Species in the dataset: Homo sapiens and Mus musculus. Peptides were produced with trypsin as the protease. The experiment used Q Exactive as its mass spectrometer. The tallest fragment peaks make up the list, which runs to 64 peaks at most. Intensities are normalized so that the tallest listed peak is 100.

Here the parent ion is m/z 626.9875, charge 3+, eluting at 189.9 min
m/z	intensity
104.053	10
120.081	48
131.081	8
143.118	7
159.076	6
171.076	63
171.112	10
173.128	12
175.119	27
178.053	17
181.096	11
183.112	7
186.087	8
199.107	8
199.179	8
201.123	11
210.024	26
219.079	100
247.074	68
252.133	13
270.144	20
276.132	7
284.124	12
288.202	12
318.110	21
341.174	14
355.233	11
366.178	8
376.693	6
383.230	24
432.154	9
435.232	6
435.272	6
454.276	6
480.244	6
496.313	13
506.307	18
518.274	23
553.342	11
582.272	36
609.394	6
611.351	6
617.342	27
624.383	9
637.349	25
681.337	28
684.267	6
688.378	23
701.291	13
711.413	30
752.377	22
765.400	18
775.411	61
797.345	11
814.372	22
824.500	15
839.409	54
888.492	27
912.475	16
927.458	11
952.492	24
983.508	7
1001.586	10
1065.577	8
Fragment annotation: 175.119 = y1 +R | 288.202 = y2 +L | 582.272 = y4 +M(+15.99)M(+15.99) | 681.337 = y5 +V | 341.174 = y5(2+) | 752.377 = y6 +A | 376.693 = y6(2+) | 839.409 = y7 +S | 952.492 = y8 +L | 1065.577 = y9 +L | 247.074 = b2 +DM | 318.110 = b3 +A | 432.154 = b4 +N | 701.291 = b7 +PTA | 814.372 = b8 +L | 927.458 = b9 +L | 518.274 = y4-CH4SO | 617.342 = y5-CH4SO | 688.378 = y6-CH4SO | 775.411 = y7-CH4SO | 888.492 = y8-CH4SO | 684.267 = b7-NH3 | 797.345 = b8-NH3 | 219.079 = a2 | 131.081 = internal-SA-CO | 143.118 = internal-AV-CO | 159.076 = internal-SA | 171.112 = internal-AV | 173.128 = internal-LS-CO | 181.096 = internal-PT-H2O | 183.112 = internal-LS-H2O | 186.087 = internal-AN | 199.107 = internal-PT | 201.123 = internal-LS | 252.133 = internal-PTA-H2O | 270.144 = internal-PTA | 383.230 = internal-PTAL | 496.313 = internal-PTALL | 609.394 = internal-PTALLL | 104.053 = M immonium
Likeliest peptide: DMANPTALLLSAVM(+15.99)M(+15.99)LR
Match confidence: 0.99
Competing matches: nothing close
Modified residues: oxidation on M14 and oxidation on M15
Molecular formula: C79H139N21O25S3
Precursor mass error: -0.3 ppm
Intensity explained: 68%
Cleavages seen: 12 of 16
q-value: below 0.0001